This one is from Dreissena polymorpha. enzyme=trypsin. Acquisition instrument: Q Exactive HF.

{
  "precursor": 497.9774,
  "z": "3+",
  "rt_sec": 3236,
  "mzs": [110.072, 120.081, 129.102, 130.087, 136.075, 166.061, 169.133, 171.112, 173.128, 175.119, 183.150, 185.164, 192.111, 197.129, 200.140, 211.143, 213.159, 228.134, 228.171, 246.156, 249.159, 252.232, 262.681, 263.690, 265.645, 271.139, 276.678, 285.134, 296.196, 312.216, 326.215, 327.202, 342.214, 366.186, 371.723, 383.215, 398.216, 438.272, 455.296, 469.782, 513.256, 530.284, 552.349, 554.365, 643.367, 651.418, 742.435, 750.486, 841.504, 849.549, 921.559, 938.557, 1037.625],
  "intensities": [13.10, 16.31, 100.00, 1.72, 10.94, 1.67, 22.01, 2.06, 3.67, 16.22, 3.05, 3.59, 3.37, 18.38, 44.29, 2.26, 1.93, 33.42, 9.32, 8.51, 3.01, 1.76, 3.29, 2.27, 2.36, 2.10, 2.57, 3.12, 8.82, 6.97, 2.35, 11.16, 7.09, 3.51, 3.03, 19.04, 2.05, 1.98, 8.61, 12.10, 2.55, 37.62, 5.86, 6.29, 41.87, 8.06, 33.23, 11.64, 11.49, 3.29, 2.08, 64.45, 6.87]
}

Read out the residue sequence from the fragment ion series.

A neutral mass of 1490.910 Da follows from the precursor at m/z 497.9774 with charge 3+.

Take water plus a proton (19.018) as the start and read the y series from the C-terminus:
y1 175.119: +156.101 = R
y2 246.156: +71.037 = A
y3 383.215: +137.059 = H
y4 530.284: +147.069 = F
y5 643.367: +113.083 = L/I
y6 742.435: +99.068 = V
y7 841.504: +99.069 = V
y8 938.557: +97.053 = P
y9 1037.625: +99.068 = V
Last y -> MH+ (whole peptide): 454.29 = a gap that this step does not resolve

b series, read from the N-terminus, starting from a proton (1.007):
b2 228.171: +227.164 = a gap consistent with K + V
b3 342.214: +114.043 = N
b4 455.296: +113.082 = L/I
b5 554.365: +99.069 = V
b6 651.418: +97.053 = P
b7 750.486: +99.068 = V
b8 849.549: +99.063 = V

Together the steps give <227.164>NLVPVVLFHAR, with each open stretch written as its mass. Read L as L or I.

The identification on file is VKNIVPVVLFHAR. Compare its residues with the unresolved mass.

227.164 Da is VK, whose residues add up to 227.163.
Its calculated mass is 1490.909 Da, and the precursor gives 1490.910.

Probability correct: 0.98
Peak assignments:
938.557 y8
200.140 int NI-CO
643.367 y5
530.284 y4
228.134 int NI
742.435 y6
169.133 int VP-CO
383.215 y3
197.129 int VP
120.081 F immonium
175.119 y1
110.072 H immonium
469.782 y8^2+
750.486 b7
841.504 y7
327.202 int NIV
228.171 b2
296.196 int VPV
455.296 b4
246.156 y2
651.418 b6
342.214 b3
1037.625 y9
554.365 b5
185.164 int IV-CO
366.186 y3-NH3
192.111 y3^2+
849.549 b8
285.134 int FH
371.723 y6^2+
513.256 y4-NH3
265.645 y4^2+
326.215 b6^2+
211.143 b2-NH3
398.216 int LFH
438.272 b4-NH3
213.159 int IV